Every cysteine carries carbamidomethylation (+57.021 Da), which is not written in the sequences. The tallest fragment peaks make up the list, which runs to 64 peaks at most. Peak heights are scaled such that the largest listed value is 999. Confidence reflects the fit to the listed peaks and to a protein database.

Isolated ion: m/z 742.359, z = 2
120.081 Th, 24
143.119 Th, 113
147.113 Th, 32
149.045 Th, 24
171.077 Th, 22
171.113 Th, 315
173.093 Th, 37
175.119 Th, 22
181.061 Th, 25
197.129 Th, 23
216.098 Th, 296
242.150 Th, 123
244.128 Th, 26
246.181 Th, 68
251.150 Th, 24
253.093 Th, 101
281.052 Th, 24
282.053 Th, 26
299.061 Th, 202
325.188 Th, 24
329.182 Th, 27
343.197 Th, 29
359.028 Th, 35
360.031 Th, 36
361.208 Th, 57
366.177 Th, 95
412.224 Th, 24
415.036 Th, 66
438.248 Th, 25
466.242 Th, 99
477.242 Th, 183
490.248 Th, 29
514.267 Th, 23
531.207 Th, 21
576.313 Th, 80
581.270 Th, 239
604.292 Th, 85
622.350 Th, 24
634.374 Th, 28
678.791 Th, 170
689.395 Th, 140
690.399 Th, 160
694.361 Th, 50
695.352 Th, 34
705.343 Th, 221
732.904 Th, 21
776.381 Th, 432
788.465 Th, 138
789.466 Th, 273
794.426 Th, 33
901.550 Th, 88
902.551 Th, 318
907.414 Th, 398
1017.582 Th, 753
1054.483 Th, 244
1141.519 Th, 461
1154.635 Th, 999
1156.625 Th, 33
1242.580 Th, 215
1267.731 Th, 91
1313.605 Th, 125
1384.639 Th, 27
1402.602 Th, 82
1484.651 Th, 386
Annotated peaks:
147.113: y(1)
246.181: y(2)
361.208: y(3)
490.248: y(4)
604.292: y(5)
705.343: y(6)
776.381: y(7)
907.414: y(8)
1054.483: y(9)
1141.519: y(10)
1313.605: y(12)
1384.639: y(13)
171.113: b(2)
242.150: b(3)
343.197: b(4)
325.188: b(4)-H2O
143.119: a(2)
244.128: internal-AAT
120.081: immonium F
Call: VAATSFMATNEDVK - very high
Modified residues: none; Elemental formula: C63H102N16O23S; Monoisotopic mass: 1482.7024 Da; Share of listed intensity explained: 33%; Cleavages seen: 13 of 13; Neutral mass: 1482.703 Da; Order not shown by the fragments: none

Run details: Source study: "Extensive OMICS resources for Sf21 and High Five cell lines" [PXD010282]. The study's record names Spodoptera frugiperda and Trichoplusia ni. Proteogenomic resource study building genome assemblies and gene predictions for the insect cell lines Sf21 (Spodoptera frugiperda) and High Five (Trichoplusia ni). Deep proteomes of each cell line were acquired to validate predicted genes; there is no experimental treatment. Sample details: strain: High Five; material: cells; extract: tryptic peptides, high pH reversed-phase prefractionated; method: MaxQuant Andromeda peak list, HCD FTMS. The peptides result from digestion with trypsin. Peaks come from MaxQuant's processed lists, in which most multiply charged fragments are given as 1+.